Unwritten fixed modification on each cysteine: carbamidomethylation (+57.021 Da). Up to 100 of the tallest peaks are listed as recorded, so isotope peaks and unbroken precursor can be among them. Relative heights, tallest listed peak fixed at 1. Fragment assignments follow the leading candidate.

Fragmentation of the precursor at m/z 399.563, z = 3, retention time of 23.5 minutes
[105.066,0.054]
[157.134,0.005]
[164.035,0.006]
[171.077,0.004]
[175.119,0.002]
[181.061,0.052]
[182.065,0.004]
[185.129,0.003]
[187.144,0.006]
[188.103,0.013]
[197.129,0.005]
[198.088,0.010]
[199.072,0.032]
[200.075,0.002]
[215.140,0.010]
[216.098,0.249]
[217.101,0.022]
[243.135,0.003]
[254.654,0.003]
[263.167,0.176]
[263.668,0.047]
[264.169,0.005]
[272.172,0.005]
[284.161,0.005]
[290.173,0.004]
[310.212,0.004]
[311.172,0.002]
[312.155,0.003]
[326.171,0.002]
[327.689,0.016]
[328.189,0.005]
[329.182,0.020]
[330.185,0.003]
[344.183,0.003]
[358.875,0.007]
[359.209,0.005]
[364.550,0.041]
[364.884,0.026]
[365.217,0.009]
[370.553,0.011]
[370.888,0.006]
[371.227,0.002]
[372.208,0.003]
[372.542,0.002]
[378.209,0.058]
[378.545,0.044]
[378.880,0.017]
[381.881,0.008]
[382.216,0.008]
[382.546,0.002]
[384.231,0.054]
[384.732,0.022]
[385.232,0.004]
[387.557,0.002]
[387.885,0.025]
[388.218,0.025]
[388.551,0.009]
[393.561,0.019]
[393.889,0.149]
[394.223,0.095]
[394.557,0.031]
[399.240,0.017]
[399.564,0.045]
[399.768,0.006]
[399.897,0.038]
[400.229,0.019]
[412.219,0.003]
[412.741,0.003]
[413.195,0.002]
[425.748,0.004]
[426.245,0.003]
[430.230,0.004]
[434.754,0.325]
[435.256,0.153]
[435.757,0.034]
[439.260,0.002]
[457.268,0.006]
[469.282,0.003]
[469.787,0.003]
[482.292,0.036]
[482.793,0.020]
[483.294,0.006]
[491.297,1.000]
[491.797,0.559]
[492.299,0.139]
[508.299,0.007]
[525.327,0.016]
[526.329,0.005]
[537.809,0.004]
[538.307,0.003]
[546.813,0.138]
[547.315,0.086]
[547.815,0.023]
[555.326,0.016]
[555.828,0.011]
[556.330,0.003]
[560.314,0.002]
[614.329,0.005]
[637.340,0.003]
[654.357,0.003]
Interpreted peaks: 491.297 y8²⁺, 491.797 y8²⁺ isotope, 434.754 y7²⁺, 216.098 b2, 263.167 y4²⁺, 435.256 y7²⁺ isotope, 393.889 precursor-NH3³⁺, 492.299 y8²⁺ 2nd isotope, 546.813 y9-NH3²⁺, 394.223 precursor-NH3³⁺ isotope, 547.315 y9-NH3²⁺ isotope, 384.231 y6²⁺, 263.668 y4²⁺ isotope, 399.564 precursor³⁺, 399.897 precursor³⁺ isotope, 482.292 y8-H2O²⁺, 435.757 y7²⁺ 2nd isotope, 199.072 b2-NH3, 394.557 precursor-NH3³⁺ 2nd isotope, 547.815 y9-NH3²⁺ 2nd isotope, 384.732 y6²⁺ isotope, 217.101 b2 isotope, 329.182 b3, 482.793 y8-H2O²⁺ isotope, 393.561 precursor-H2O³⁺, 400.229 precursor³⁺ 2nd isotope, 525.327 y4, 555.326 y9²⁺, 327.689 y5²⁺, 188.103 a2, 555.828 y9²⁺ isotope, 370.553 y9³⁺, 198.088 b2-H2O, 215.140 internal LT, 508.299 y4-NH3, 483.294 y8-H2O²⁺ 2nd isotope, 370.888 y9³⁺ isotope, 187.144 internal LT-CO, 457.268 internal LTLE, 328.189 y5²⁺ isotope, 272.172 y2, 526.329 y4 isotope, 264.169 y4²⁺ 2nd isotope, 197.129 internal LT-H2O, 290.173 y7³⁺, 425.748 y7-H2O²⁺, 385.232 y6²⁺ 2nd isotope, 430.230 b4, 243.135 internal LE, 637.340 y5-NH3, 330.185 b3 isotope, 344.183 internal TLE, 556.330 y9²⁺ 2nd isotope, 312.155 b3-NH3, 412.219 b4-H2O, 254.654 y4-NH3²⁺, 200.075 b2-NH3 isotope, 175.119 y1, 326.171 internal TLE-H2O, 311.172 b3-H2O
Best candidate: SQLTLEPRPR
Match confidence: 0.99
Other candidates: none found
Bonds covered: 8 of 9; Order not shown by the fragments: P7-R8

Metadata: Sample details: run type: standard. Fragmentation: HCD. Material: synthetic peptides.